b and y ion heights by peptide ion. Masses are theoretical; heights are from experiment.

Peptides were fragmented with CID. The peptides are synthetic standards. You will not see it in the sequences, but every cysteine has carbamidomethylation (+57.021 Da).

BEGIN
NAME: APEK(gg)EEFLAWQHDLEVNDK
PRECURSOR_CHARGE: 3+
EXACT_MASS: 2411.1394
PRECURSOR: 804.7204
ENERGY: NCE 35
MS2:
969.464;999 (y8)
1058.515;725 (b8)
832.405;405 (y7)
642.304;393 (y10 2+)
1129.552;369 (b9)
540.278;357 (b4)
1133.524;345 (b18 2+)
717.378;333 (y6)
1122.532;297 (y17 2+)
872.420;274 (y14 2+)
475.251;250 (y4)
485.235;250 (y8 2+)
848.392;250 (b13 2+)
677.823;238 (y11 2+)
669.320;214 (b5)
734.365;202 (y12 2+)
936.942;202 (y15 2+)
790.878;190 (b12 2+)
376.183;167 (y3)
604.294;167 (y5)
1018.989;155 (b16 2+)
1058.011;155 (y16 2+)
904.934;143 (b14 2+)
1097.522;143 (y9)
1283.601;119 (y10)
658.320;107 (b10 2+)
722.349;107 (b11 2+)
945.431;107 (b7)
1315.632;107 (b10)
359.193;71 (y6 2+)
1443.690;71 (b11)
262.140;59 (y2)
298.140;59 (b3)
565.280;59 (b9 2+)
1076.011;59 (b17 2+)
1354.639;59 (y11)
549.265;48 (y9 2+)
529.761;36 (b8 2+)
798.363;36 (b6)
399.685;24 (b6 2+)
807.899;24 (y13 2+)
1171.058;24 (y18 2+)
473.219;12 (b7 2+)
END

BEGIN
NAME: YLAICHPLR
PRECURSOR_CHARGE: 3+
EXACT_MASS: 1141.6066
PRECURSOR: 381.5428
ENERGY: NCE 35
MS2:
433.737;999 (y7 2+)
277.155;140 (b2)
490.279;120 (y8 2+)
398.218;60 (y6 2+)
341.676;40 (y5 2+)
348.192;10 (b3)
522.315;10 (y4)
END

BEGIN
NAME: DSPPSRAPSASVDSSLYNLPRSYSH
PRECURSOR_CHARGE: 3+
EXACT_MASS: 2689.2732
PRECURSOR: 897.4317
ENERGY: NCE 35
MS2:
859.442;999 (y7)
746.358;390 (y6)
973.485;250 (y8)
1136.548;190 (y9)
1224.593;140 (b23 2+)
1267.591;140 (b13)
712.352;130 (y12 2+)
972.969;50 (b19 2+)
1152.564;50 (b12)
711.342;40 (b7)
1249.632;40 (y10)
576.786;30 (b12 2+)
625.320;30 (y10 2+)
668.836;30 (y11 2+)
966.464;30 (b10)
1099.545;30 (b21 2+)
1196.088;30 (y22 2+)
373.683;20 (y6 2+)
487.246;20 (y8 2+)
568.778;20 (y9 2+)
640.305;20 (b6)
649.305;20 (y5)
769.865;20 (y13 2+)
862.916;20 (y15 2+)
916.427;20 (b18 2+)
990.477;20 (y18 2+)
1053.496;20 (b11)
1244.614;20 (y23 2+)
1336.664;20 (y11)
1423.696;20 (y12)
1554.740;20 (b16)
634.299;10 (b13 2+)
677.815;10 (b14 2+)
721.331;10 (b15 2+)
819.400;10 (y14 2+)
1147.562;10 (y21 2+)
1441.655;10 (b15)
1538.723;10 (y13)
END

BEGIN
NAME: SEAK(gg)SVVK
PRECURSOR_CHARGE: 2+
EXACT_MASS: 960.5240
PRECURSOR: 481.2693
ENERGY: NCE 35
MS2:
745.457;999 (y6)
373.232;460 (y6 2+)
217.082;400 (b2)
432.282;380 (y4)
674.420;300 (y5)
815.426;280 (b7)
530.257;150 (b4)
246.181;90 (y2)
288.119;80 (b3)
716.357;80 (b6)
147.113;70 (y1)
345.250;50 (y3)
437.753;30 (y7 2+)
617.289;30 (b5)
END

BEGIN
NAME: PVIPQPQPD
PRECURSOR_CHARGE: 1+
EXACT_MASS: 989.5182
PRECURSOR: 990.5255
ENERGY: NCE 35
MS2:
681.320;999 (y6)
760.435;430 (b7)
456.209;300 (y4)
535.324;220 (b5)
857.488;190 (b8)
794.404;90 (y7)
584.267;20 (y5)
632.377;10 (b6)
END

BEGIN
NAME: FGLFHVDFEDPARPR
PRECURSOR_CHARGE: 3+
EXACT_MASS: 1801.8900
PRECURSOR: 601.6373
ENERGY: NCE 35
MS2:
298.685;999 (y5 2+)
669.831;509 (y11 2+)
494.254;400 (y8 2+)
743.365;390 (y12 2+)
551.767;180 (y9 2+)
356.198;170 (y6 2+)
1207.542;170 (b10)
816.404;140 (b7)
596.363;120 (y5)
318.181;80 (b3)
701.377;80 (b6)
828.418;70 (y14 2+)
799.907;60 (y13 2+)
1092.515;60 (b9)
272.172;50 (y2)
482.240;50 (b8 2+)
205.097;30 (b2)
499.310;30 (y4)
420.720;20 (y7 2+)
465.250;20 (b4)
711.390;20 (y6)
766.370;20 (b13 2+)
987.501;20 (y8)
408.706;10 (b7 2+)
546.761;10 (b9 2+)
814.896;10 (b14 2+)
963.472;10 (b8)
END

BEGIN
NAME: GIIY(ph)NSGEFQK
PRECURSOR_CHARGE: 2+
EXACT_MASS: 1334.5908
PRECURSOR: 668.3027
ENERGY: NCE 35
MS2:
583.250;999 (y9 2+)
1052.408;420 (y8)
809.379;270 (y7)
422.240;170 (y3)
527.227;170 (b4)
608.304;150 (y5)
695.336;150 (y6)
1189.493;120 (b10)
641.269;100 (b5)
1165.493;100 (y9)
914.366;90 (b8)
284.197;60 (b3)
551.282;60 (y4)
728.302;60 (b6)
1061.434;50 (b9)
639.792;40 (y10 2+)
275.171;20 (y2)
785.323;20 (b7)
END